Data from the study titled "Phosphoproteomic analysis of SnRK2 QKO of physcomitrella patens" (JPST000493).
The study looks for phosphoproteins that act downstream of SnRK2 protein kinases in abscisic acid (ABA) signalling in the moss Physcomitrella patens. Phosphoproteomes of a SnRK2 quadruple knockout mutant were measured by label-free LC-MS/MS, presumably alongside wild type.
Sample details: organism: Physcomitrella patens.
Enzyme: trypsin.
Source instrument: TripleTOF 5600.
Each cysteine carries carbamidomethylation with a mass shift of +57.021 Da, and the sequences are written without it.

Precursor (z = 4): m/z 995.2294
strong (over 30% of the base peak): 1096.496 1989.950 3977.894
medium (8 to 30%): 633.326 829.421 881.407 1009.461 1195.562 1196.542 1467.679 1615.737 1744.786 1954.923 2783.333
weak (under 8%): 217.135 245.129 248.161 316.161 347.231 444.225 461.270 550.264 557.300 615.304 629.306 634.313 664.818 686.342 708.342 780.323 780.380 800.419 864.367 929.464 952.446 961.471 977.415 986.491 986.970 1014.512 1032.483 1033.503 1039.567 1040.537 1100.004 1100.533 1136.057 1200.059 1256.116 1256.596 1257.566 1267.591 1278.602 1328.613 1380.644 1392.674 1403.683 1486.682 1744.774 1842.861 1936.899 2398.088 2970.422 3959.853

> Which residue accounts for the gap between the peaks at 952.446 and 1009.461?
The spacing of 57.015 matches glycine (G), whose residue mass is 57.021.

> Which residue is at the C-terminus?
K, lysine.

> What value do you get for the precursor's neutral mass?
3976.888 Da = 4 × (m/z − 1.00728).

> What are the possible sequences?
HSLPDVHEDQVASAEEPLPFAQISNAVSGATM(ox)GDNVTK
Confidence: confident
Alternatives: nothing close

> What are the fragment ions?
int. PF-CO 217.135 | int. PF 245.129 | y2 248.161 | b6-H2O(2+) 316.161 | y3 347.231 | int. PFAQ 444.225 | y4 461.270 | b5 550.264 | y6-H2O 615.304 | b11(2+) 629.306 | y6 633.326 | b12(2+) 664.818 | b13(2+) 708.342 | y8-NH3 864.367 | y8 881.407 | y9 952.446 | b27(3+) 961.471 | y10 1009.461 | y11 1096.496 | b20(2+) 1100.004 | y12 1195.562 | b23(2+) 1256.116 | b11 1257.566 | b12 1328.613 | y14 1380.644 | y15-CH4SO 1403.683 | y15 1467.679 | b14 1486.682 | b15 1615.737 | b16 1744.774 | b18-H2O 1936.899 | b18 1954.923 | b26 2783.333 | precursor 3977.894

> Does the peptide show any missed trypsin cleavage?
No missed cleavages.